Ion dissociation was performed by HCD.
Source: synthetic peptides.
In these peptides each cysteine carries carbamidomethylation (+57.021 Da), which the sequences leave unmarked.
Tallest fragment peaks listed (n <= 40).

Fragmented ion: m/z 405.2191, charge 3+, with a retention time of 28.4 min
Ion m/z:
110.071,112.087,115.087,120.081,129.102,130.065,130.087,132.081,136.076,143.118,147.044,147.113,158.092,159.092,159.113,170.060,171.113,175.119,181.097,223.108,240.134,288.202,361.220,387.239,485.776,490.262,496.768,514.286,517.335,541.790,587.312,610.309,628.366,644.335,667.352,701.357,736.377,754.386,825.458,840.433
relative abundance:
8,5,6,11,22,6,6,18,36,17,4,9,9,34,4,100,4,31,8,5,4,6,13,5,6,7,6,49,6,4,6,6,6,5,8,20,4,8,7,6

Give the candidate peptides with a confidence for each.
WGLRGGPESVR - very strong

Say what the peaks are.
y(1) = 175.119, y(3) = 361.220, y(4) = 490.262, y(5) = 587.312, y(6) = 644.335, y(7) = 701.357, y(9)(2+) = 485.776, y(10)(2+) = 514.286, y(1)-NH3 = 158.092, y(8)-NH3 = 840.433, b(6)-NH3 = 610.309, Imm-R-NH3 = 112.087, Imm-W = 159.092

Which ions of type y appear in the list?
y1, y3, y4, y5, y6, y7, y9 and y10.

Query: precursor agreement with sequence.
Calculated m/z 405.2194 implies an error of -0.7 ppm.

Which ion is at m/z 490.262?
mz=490.262; ion=y(4); description=the last 4 residues (ESVR), charge 1+